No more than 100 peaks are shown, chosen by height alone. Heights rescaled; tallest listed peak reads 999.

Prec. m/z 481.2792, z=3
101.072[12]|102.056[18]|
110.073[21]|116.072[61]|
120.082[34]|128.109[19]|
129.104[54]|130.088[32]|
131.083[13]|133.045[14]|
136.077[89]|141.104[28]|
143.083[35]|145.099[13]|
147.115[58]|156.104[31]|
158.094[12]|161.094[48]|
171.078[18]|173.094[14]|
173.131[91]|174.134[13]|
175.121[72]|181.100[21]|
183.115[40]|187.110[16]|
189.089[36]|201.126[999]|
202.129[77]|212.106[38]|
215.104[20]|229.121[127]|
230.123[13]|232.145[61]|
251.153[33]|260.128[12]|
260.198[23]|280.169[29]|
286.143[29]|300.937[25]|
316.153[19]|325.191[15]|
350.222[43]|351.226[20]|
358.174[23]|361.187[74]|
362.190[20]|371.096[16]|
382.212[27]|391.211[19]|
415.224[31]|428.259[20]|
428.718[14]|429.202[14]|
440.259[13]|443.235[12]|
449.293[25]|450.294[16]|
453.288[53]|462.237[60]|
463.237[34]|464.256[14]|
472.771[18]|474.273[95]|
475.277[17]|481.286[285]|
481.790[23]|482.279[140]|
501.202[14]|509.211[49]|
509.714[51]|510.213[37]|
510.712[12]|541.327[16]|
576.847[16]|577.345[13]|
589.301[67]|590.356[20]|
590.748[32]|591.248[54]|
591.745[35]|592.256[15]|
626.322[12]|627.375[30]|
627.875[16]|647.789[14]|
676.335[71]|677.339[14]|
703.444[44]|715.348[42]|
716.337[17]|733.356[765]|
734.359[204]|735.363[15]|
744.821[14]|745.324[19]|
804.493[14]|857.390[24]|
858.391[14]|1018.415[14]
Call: STTATAHTNIALIK (fairly confident, 90%)
Error: +15.3 ppm; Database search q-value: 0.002; Protein match: diphosphomevalonate decarboxylase (mvaD, A0AB35FZ18); Species: Leuconostoc gelidum; Order not shown by the fragments: S1-T2, T5-L12
Identified fragments:
147.115 y1
260.198 y2
541.327 y10^2
576.847 y11^2
627.375 y12^2
189.089 b2
129.104 y1-H2O
130.088 y1-NH3
171.078 b2-H2O
161.094 a2
110.073 H immonium
577.345 y11^2 iso1
627.875 y12^2 iso1
Likely interfering peptide: IHVVLGNDETGER (3+, m/z 480.25): y1 175.121, b2 251.153, b3 350.222, y3 361.187, b4 449.293, y4 462.237

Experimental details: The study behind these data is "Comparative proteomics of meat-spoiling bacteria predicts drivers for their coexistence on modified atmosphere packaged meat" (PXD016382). Conditions of this sample: material: bacterial cells; medium: meat simulation medium; time: exponential growth phase. The proteins had been digested by trypsin. For these measurements the instrument was Q Exactive HF-X and fragmentation was done by HCD.